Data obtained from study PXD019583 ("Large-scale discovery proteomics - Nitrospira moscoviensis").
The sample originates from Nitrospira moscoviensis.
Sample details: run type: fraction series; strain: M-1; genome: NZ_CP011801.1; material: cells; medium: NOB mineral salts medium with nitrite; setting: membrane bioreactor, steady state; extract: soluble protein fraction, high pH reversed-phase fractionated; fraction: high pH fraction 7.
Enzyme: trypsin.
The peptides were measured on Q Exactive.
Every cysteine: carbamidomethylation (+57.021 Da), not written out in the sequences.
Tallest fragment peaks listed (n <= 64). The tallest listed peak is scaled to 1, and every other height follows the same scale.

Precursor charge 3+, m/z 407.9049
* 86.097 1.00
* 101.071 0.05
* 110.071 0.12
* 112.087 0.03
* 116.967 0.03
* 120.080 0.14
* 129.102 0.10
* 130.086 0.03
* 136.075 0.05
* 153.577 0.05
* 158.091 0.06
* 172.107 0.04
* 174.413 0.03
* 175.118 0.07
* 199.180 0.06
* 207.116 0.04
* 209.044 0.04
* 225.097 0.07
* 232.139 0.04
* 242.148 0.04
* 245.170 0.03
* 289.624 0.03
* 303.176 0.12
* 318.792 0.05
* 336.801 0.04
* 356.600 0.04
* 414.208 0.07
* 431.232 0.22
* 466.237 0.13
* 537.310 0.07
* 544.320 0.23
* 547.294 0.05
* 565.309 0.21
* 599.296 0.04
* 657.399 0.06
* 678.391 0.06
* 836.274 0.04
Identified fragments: 175.118 y1 +R, 232.139 y2 +G, 303.176 y3 +A, 431.232 y4 +Q, 544.320 y5 +L, 657.399 y6 +L, 225.097 b2 +HS, 466.237 b5 +LGA, 565.309 b6 +V, 678.391 b7 +L, 158.091 y1-NH3, 414.208 y4-NH3, 547.294 b6-H2O, 537.310 a6, 242.148 int(LQ), 86.097 immonium L/I, 101.071 immonium Q, 110.071 immonium H, 112.087 immonium R-NH3
Peptide matches:
1) HSLGAVLLQAGR	firm, 99%
PTMs: none; Molecular formula: C53H92N18O15; Precursor mass error: -5.0 ppm; Share of listed intensity explained: 75%; Bonds covered: 8 of 11; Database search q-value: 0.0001; Organism: Nitrospira moscoviensis; Observed mass: 1220.693 Da; Residues the ladder does not order: H1-S2, L3-A5